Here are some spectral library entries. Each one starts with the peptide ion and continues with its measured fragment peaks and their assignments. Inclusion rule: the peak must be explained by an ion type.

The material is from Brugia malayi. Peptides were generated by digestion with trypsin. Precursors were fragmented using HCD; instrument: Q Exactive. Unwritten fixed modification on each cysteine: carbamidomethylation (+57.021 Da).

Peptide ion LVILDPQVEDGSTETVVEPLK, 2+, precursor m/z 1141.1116
101.071: 13 imm. Q
102.055: 6 imm. E
129.102: 11 y1-H2O
130.086: 8 y1-NH3
147.112: 17 y1
183.112: 10 internal TV-H2O
183.148: 18 internal PL-CO
185.164: 79 a2
198.123: 11 internal PQ-CO
199.180: 14 internal IL-CO
200.139: 4 internal QV-CO
201.123: 7 internal TV
211.143: 12 internal PL
213.086: 7 internal DP
213.159: 100 b2
226.118: 67 internal PQ
227.174: 13 internal IL
228.133: 3 internal QV
229.117: 10 internal LD
231.097: 3 internal TE
260.196: 9 y2
325.186: 17 internal PQV
326.242: 36 b3
328.185: 5 internal VVE
341.145: 9 internal DPQ
342.201: 35 internal ILD
357.248: 40 y3
439.325: 5 b4
440.211: 3 internal DPQV
441.270: 9 internal VILD
454.227: 10 internal LDPQ
468.279: 12 y4-H2O
486.290: 11 y4
554.352: 19 b5
569.253: 8 internal PQVED
585.357: 12 y5
684.426: 4 y6
779.459: 3 b7
785.470: 4 y7
855.924: 4 y16-NH3^2+
864.435: 27 y16^2+
864.936: 36 y16^2+ 13C
878.533: 7 b8
978.486: 6 y18^2+
1159.609: 5 y11
1160.612: 5 y11 13C
1274.640: 9 y12
1403.681: 12 y13
1502.756: 8 y14
1727.861: 16 y16
1728.867: 23 y16 13C
Match probability: 99%